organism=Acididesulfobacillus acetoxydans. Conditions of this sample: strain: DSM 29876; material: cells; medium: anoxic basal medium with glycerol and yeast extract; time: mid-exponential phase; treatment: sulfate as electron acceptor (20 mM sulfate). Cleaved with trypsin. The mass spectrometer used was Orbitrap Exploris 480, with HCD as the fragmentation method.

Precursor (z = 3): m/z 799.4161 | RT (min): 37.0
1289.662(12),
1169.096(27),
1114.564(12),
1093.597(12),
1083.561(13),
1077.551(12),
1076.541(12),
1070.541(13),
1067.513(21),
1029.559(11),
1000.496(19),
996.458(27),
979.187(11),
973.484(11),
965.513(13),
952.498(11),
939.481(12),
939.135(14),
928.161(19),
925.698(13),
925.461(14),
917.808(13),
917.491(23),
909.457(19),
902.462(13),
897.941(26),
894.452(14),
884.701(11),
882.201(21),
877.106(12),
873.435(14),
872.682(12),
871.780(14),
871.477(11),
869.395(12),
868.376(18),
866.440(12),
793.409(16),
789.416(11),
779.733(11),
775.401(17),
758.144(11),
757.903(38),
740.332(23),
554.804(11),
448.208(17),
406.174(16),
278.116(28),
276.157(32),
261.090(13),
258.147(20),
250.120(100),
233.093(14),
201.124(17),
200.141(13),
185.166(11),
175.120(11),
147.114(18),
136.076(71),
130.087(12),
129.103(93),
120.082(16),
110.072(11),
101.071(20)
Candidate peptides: {"YNELLRIEEELGESAVYRGR": "90%"}
Formula: C104H166N30O35
Calculated mass: 2395.2132 Da
Precursor error: +5.5 ppm
Explained intensity: 27%
Protein match: Enolase (eno, A0A8S0W6A8)
Location: 401-420
Neutral mass: 2395.226 Da
Order taken from the database: Y1-N2, E3-R6, I7-E10, L11-V16, Y17-G19
Ions assigned: {"a2": 250.12, "immonium Y": 136.08, "y4^2+": 276.16, "b2": 278.12, "int SAV": 258.15, "p-H2O^3+": 793.41, "y15-H2O^2+": 873.44, "b2-NH3": 261.09, "b10": 1289.66, "b6": 789.42, "y1": 175.12}